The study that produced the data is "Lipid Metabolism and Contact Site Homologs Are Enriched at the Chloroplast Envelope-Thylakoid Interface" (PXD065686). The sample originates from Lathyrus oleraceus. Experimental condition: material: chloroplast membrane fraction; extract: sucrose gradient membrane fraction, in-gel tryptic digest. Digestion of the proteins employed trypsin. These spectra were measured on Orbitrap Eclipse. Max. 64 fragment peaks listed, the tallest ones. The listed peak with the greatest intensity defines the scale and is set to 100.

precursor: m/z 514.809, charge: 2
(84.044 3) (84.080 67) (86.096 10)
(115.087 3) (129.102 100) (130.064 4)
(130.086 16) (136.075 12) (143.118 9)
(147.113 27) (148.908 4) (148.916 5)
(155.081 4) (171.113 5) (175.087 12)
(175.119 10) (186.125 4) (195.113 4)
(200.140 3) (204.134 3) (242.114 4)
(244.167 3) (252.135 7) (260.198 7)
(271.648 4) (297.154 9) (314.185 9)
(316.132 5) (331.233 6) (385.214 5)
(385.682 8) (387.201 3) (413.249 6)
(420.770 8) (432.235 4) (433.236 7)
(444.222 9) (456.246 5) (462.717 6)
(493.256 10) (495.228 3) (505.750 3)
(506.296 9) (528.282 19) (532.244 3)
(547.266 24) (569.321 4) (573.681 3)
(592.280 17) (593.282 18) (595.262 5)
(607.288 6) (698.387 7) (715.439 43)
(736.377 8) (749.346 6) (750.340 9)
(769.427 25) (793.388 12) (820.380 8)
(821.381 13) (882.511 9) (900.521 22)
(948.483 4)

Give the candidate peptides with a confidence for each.
KGQPSSLALK
Certainty: 99%

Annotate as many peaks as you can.
  84.044 immonium Q-NH3
  84.080 immonium K-NH3
  86.096 immonium L/I
  129.102 y1-H2O
  130.086 y1-NH3
  147.113 y1
  186.125 b2
  260.198 y2
  297.154 b3-NH3
  314.185 b3
  331.233 y3
  385.214 b8^2
  413.249 y8-H2O^2
  456.246 int(PSSLA)
  506.296 p-NH3^2
  698.387 b7
  715.439 y7
  769.427 b8
  882.511 b9
  900.521 y9

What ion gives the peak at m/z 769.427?
mz=769.427; ion=b8; description=the first 8 residues (KGQPSSLA), charge 1+

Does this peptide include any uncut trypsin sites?
Number missed: 1, directly after K1.

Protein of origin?
Protein FATTY ACID EXPORT 3, chloroplastic (KIW84_033921, A0A9D4XY60, Pisum sativum), residues 240 to 249 (not unique: other genes encoding it, 1).